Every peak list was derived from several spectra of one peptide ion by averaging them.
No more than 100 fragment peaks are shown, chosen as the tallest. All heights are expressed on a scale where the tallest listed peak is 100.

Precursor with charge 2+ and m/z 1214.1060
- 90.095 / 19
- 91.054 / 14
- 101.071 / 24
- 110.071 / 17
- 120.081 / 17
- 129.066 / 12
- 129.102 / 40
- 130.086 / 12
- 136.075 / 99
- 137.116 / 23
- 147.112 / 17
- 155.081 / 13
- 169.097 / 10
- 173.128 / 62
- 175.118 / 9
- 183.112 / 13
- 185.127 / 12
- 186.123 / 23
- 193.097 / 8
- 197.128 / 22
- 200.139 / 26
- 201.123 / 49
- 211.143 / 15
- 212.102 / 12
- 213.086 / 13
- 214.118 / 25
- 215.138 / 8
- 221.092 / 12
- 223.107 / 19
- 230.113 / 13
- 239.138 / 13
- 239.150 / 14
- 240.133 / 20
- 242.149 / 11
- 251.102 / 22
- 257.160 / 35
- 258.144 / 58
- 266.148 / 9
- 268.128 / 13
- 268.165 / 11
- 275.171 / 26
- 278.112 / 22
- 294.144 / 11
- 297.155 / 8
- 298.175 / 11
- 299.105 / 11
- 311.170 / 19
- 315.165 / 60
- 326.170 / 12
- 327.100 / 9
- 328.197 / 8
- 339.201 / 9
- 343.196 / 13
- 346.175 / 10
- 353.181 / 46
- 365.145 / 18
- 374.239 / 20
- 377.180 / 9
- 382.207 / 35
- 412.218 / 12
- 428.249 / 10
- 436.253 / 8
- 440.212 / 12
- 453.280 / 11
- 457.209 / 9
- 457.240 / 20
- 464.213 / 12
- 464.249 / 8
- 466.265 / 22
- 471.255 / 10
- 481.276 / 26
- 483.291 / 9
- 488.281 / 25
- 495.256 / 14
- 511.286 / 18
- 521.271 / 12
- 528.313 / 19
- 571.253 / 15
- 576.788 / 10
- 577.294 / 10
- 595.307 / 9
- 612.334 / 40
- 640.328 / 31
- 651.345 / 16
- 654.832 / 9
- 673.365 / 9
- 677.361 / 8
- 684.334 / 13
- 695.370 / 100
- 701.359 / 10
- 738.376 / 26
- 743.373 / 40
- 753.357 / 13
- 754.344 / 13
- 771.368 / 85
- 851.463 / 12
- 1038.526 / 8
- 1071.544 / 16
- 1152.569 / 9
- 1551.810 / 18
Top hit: SINLMEM[Carbamidomethyl]PGLNVGYLSYNVQK - moderate; alternatively SINLM[Carbamidomethyl]EMPGLNVGYLSYNVQK - very weak
The doubt is over which residue is modified.
From protein: Dipeptide-binding protein (dppA, P23847)
Protein positions: 281-301
Taxon: Escherichia coli
Ions assigned (top candidate):
101.071 → immonium Q
129.102 → y1-H2O
130.086 → y1-NH3
136.075 → immonium Y
147.112 → y1
173.128 → a2
183.112 → b2-H2O
201.123 → b2
257.160 → y2-H2O
258.144 → y2-NH3
268.165 → internal-PGL
275.171 → y2
297.155 → b3-H2O
315.165 → b3
365.145 → internal-SYN
374.239 → y3
377.180 → internal-YNV
382.207 → internal-PGLN
428.249 → b4
464.213 → internal-SYNV
471.255 → y4-NH3
481.276 → internal-PGLNV
488.281 → y4
577.294 → y10-NH3²⁺
651.345 → y5
738.376 → y6
851.463 → y7
1071.544 → y9
1551.810 → y14

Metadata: The sample was obtained from Escherichia coli. Fragmentation was done with HCD.